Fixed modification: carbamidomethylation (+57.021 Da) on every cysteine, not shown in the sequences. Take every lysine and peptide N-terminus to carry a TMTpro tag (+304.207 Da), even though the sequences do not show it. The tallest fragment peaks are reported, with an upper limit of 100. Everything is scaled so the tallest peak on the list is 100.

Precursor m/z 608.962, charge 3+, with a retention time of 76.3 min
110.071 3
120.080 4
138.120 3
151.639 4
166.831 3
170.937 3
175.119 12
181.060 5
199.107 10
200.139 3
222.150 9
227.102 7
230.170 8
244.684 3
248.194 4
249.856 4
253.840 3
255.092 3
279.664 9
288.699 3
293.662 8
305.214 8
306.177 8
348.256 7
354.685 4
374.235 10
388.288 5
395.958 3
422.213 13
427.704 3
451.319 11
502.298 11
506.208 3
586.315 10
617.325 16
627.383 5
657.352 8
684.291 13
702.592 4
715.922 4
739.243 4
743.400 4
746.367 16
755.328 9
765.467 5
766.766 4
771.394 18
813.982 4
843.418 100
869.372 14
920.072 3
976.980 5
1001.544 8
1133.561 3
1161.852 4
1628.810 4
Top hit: S(ph)PDANIPEDEVVR
Confidence: 0.99
Modified residues: phosphorylation on S1; Molecular formula: C68[13C]7H123N18[15N]2O30P; Backbone bonds with an ion: 8 of 12; Protein: RCSD domain containing 1 (Rcsd1, A0A8I5YCC4); Protein positions: 360-372; Measured neutral mass: 1823.864 Da
Annotation: 843.418 -> y_7, 771.394 -> b_5-H3PO4, 617.325 -> y_5, 746.367 -> y_6, 869.372 -> b_5, 684.291 -> b_3, 422.213 -> y_7++, 175.119 -> y_1, 502.298 -> y_4, 586.315 -> b_3-H3PO4, 199.107 -> internal PE-CO, 755.328 -> b_4, 657.352 -> b_4-H3PO4, 305.214 -> whole tag, 227.102 -> internal PE

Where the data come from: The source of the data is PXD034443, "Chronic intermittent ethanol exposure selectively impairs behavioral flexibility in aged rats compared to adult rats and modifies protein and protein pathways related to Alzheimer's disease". The sample material stems from Rattus norvegicus. Conditions of this sample: material: hippocampus; time: aged (70 weeks old at start); extract: phosphopeptide enrichment; tmt mix: ethanol gavage and water gavage rats; fraction: 11. The peptides result from digestion with trypsin. The peptides were measured on Q Exactive HF.